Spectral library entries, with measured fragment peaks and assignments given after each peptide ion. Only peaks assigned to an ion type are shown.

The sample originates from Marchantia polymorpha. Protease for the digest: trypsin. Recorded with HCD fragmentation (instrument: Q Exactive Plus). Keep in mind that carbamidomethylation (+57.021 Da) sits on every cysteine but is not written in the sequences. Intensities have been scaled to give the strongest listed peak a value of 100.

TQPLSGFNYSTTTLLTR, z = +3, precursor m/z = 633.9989
    {101.071, 4.4%} = immonium Q
    {120.080, 32.8%} = immonium F
    {136.075, 100.0%} = immonium Y
    {175.119, 16.2%} = y1
    {183.149, 34.5%} = internal PL-CO
    {202.118, 9.0%} = a2
    {211.143, 18.8%} = internal PL
    {212.102, 10.1%} = b2-H2O
    {213.086, 5.5%} = b2-NH3
    {215.138, 3.5%} = internal TL
    {230.113, 96.3%} = b2
    {259.139, 3.7%} = y2-NH3
    {262.117, 5.9%} = internal FN
    {276.166, 15.4%} = y2
    {298.175, 16.6%} = internal PLS
    {319.138, 3.7%} = internal GFN
    {355.195, 6.8%} = internal PLSG
    {372.224, 5.4%} = y3-NH3
    {389.249, 23.9%} = y3
    {406.168, 5.4%} = internal SGFN
    {440.248, 4.6%} = b4
    {502.263, 8.0%} = internal PLSGF
    {502.333, 24.3%} = y4
    {584.302, 7.1%} = b6
    {603.381, 36.9%} = y5
    {616.307, 22.4%} = internal PLSGFN
    {704.428, 37.1%} = y6
    {713.361, 4.2%} = b7-H2O
    {731.367, 8.3%} = b7
    {805.474, 54.3%} = y7
    {835.936, 10.2%} = y15++
    {845.414, 13.0%} = b8
    {874.495, 5.4%} = y8-H2O
    {892.505, 69.5%} = y8
    {1055.570, 16.6%} = y9
    {1169.611, 7.3%} = y10
    {1373.696, 4.0%} = y12
    {1460.735, 9.8%} = y13
Probability correct: 99%

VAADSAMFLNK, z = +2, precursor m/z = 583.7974
    {115.087, 9.7%} = internal AA-CO
    {120.081, 16.7%} = immonium F
    {129.102, 21.5%} = y1-H2O
    {130.086, 9.3%} = y1-NH3
    {131.081, 9.1%} = internal SA-CO
    {143.081, 11.1%} = internal AA
    {143.118, 87.5%} = a2
    {147.112, 17.2%} = y1
    {159.076, 9.9%} = internal SA
    {171.112, 100.0%} = b2
    {187.070, 6.5%} = internal AD
    {242.149, 11.1%} = b3
    {244.128, 7.0%} = y2-NH3
    {258.108, 4.8%} = internal AAD
    {261.155, 28.0%} = y2
    {274.101, 5.1%} = internal ADS
    {345.141, 7.0%} = internal AADS
    {357.175, 5.7%} = b4
    {374.239, 19.0%} = y3
    {503.295, 7.1%} = y4-H2O
    {521.308, 18.1%} = y4
    {652.348, 20.3%} = y5
    {723.384, 12.3%} = y6
    {810.412, 31.5%} = y7
    {925.444, 35.0%} = y8
    {978.467, 5.1%} = y9-H2O
    {996.483, 56.4%} = y9
    {1067.516, 27.1%} = y10
Probability correct: 99%

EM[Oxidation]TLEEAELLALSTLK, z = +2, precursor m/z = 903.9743
    {102.055, 9.5%} = a1
    {129.102, 9.6%} = y1-H2O
    {130.086, 5.7%} = y1-NH3
    {147.113, 12.9%} = y1
    {187.144, 14.3%} = internal TL-CO
    {213.086, 14.8%} = b2-CH4SO
    {215.139, 13.5%} = internal TL
    {243.133, 10.9%} = internal LE
    {259.072, 38.3%} = b2-H2O
    {260.196, 8.9%} = y2
    {277.084, 47.8%} = b2
    {314.132, 8.5%} = b3-CH4SO
    {330.128, 6.0%} = internal EEA
    {344.180, 10.4%} = internal TLE
    {360.121, 100.0%} = b3-H2O
    {361.243, 13.2%} = y3
    {378.132, 34.3%} = b3
    {448.276, 37.2%} = y4
    {473.206, 36.4%} = b4-H2O
    {491.217, 11.5%} = b4
    {561.360, 25.3%} = y5
    {602.245, 15.1%} = b5-H2O
    {632.396, 52.4%} = y6
    {745.478, 37.0%} = y7
    {802.325, 11.6%} = b7-H2O
    {858.563, 37.7%} = y8
    {931.367, 8.9%} = b8-H2O
    {987.605, 44.6%} = y9
    {1058.646, 61.4%} = y10
    {1062.466, 5.9%} = b9
    {1187.684, 79.4%} = y11
    {1298.719, 14.0%} = y12-H2O
    {1316.727, 92.7%} = y12
    {1429.809, 27.2%} = y13
    {1530.860, 43.1%} = y14
Probability correct: 99%

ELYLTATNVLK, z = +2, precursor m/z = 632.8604
    {102.055, 4.7%} = a1
    {129.102, 4.2%} = y1-H2O
    {130.086, 6.3%} = y1-NH3
    {136.075, 100.0%} = immonium Y
    {147.112, 14.6%} = y1
    {215.138, 84.7%} = a2
    {225.122, 11.2%} = b2-H2O
    {243.133, 55.4%} = b2
    {249.158, 21.4%} = internal LY-CO
    {260.196, 8.9%} = y2
    {277.154, 11.6%} = internal LY
    {287.134, 2.9%} = internal ATN
    {315.164, 4.6%} = internal TNV
    {359.263, 5.2%} = y3
    {378.200, 3.7%} = a3
    {386.202, 6.2%} = internal ATNV
    {388.185, 20.7%} = b3-H2O
    {406.196, 15.9%} = b3
    {421.257, 3.0%} = y8-H2O++
    {501.269, 3.2%} = b4-H2O
    {502.790, 8.4%} = y9-H2O++
    {574.354, 16.0%} = y5
    {602.316, 4.2%} = b5-H2O
    {645.391, 32.6%} = y6
    {728.435, 4.8%} = y7-H2O
    {746.438, 93.7%} = y7
    {859.520, 49.9%} = y8
    {1022.585, 39.3%} = y9
Probability correct: 99%

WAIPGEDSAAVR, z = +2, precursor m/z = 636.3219
    {155.081, 1.7%} = internal PG
    {159.091, 6.4%} = immonium W
    {175.119, 4.3%} = y1
    {211.143, 1.2%} = internal IP
    {230.128, 16.0%} = a2
    {258.123, 78.3%} = b2
    {284.123, 1.1%} = internal PGE
    {345.223, 1.1%} = y3
    {371.207, 7.0%} = b3
    {399.150, 2.6%} = internal PGED
    {442.218, 1.2%} = y9-H2O++
    {451.221, 37.3%} = y9++
    {503.293, 7.9%} = y5
    {507.763, 6.0%} = y10++
    {618.322, 4.5%} = y6
    {747.357, 2.7%} = y7
    {804.381, 9.1%} = y8
    {883.429, 1.1%} = y9-H2O
    {884.415, 2.1%} = y9-NH3
    {901.435, 100.0%} = y9
    {1014.518, 4.4%} = y10
    {1085.560, 2.5%} = y11
Probability correct: 99%

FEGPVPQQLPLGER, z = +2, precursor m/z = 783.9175
    {120.081, 11.0%} = immonium F
    {127.086, 2.8%} = internal GP-CO
    {155.081, 12.4%} = internal GP
    {169.133, 6.7%} = internal PV-CO
    {175.119, 5.5%} = y1
    {197.128, 2.2%} = internal PV
    {226.119, 6.1%} = internal PQ
    {249.123, 6.8%} = a2
    {254.150, 6.1%} = internal GPV
    {277.117, 4.4%} = b2
    {334.141, 5.9%} = b3
    {354.174, 4.0%} = internal PQQ
    {361.180, 3.1%} = y3
    {383.192, 4.3%} = internal EGPV
    {431.189, 2.4%} = b4
    {457.241, 2.5%} = y4-NH3
    {467.260, 3.7%} = internal PQQL
    {502.266, 10.9%} = a5
    {510.777, 3.3%} = y9-NH3++
    {512.248, 1.9%} = b5-H2O
    {519.289, 44.5%} = y9++
    {530.260, 7.2%} = b5
    {571.318, 21.7%} = y5
    {617.349, 1.9%} = y11++
    {645.861, 6.8%} = y12++
    {684.407, 7.0%} = y6
    {812.463, 8.0%} = y7
    {996.514, 2.6%} = b9
    {1037.571, 100.0%} = y9
    {1290.711, 6.7%} = y12
Probability correct: 99%